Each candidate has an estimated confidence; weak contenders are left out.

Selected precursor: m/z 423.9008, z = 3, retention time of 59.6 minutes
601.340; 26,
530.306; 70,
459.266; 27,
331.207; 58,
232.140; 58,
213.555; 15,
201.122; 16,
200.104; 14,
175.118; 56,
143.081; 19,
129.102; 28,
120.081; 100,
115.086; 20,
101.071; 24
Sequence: AGVDLAAAAAQVGR
Probability: 90%
Chemical formula: C53H92N18O18 | Calculated mass: 1268.6837 Da | Precursor mass error: -2.5 ppm | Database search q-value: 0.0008 | Measured neutral mass: 1268.681 Da | Residues whose order the peaks leave open: A1-A8
Assignments:
101.071 → a2
115.086 → internal AA-CO
143.081 → internal AA
175.118 → y1
200.104 → internal AQ
232.140 → y2
331.207 → y3
459.266 → y4
530.306 → y5
601.340 → y6

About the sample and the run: Material from Microbacterium sp. was analysed. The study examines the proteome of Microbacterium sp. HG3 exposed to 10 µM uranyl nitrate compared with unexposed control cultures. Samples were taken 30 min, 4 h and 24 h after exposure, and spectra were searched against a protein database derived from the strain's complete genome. Conditions of this sample: strain: HG3. Peptides were produced with trypsin as the protease. What were the spectra measured on? Q Exactive HF.